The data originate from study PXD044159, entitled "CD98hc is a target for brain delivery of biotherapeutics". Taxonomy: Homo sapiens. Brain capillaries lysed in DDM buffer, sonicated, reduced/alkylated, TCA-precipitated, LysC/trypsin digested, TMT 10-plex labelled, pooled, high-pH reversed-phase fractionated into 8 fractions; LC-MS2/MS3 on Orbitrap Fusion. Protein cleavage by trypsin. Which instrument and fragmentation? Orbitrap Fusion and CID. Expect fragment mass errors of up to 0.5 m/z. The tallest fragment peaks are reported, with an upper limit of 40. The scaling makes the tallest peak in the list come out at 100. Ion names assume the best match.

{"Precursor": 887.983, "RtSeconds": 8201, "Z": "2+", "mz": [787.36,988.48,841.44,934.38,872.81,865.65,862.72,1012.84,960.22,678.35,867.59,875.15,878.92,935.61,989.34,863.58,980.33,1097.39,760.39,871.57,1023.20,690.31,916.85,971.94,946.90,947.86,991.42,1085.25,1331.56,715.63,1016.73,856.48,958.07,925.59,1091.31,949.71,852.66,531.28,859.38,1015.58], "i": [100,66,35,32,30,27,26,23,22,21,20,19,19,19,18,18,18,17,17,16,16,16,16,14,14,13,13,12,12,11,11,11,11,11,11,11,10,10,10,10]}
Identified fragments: y4 at 690.31; y5 at 787.36; y6 at 934.38; y7 at 1097.39; y9 at 1331.56; b3 at 531.28; b4 at 678.35; b5 at 841.44; b6 at 988.48; precursor-18^2+ at 878.92; b6 isotope at 989.34
Plausible peptides:
1. [+229.1629]-TLSFYFPPC[+57.0215]GK[+229.1629] (very high)
Modifications: a TMT 6/10/11-plex tag on the N-terminus, carbamidomethylation on C9 and a TMT 6/10/11-plex tag on K11
Theoretical neutral mass: 1773.9530 Da
Explained intensity: 43%
Cleavages seen: 6 of 10
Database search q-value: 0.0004
Source protein: ATP-binding cassette sub-family F member 2 (ABCF2, Q9UG63)
Order taken from the database: T1-L2, P8-K11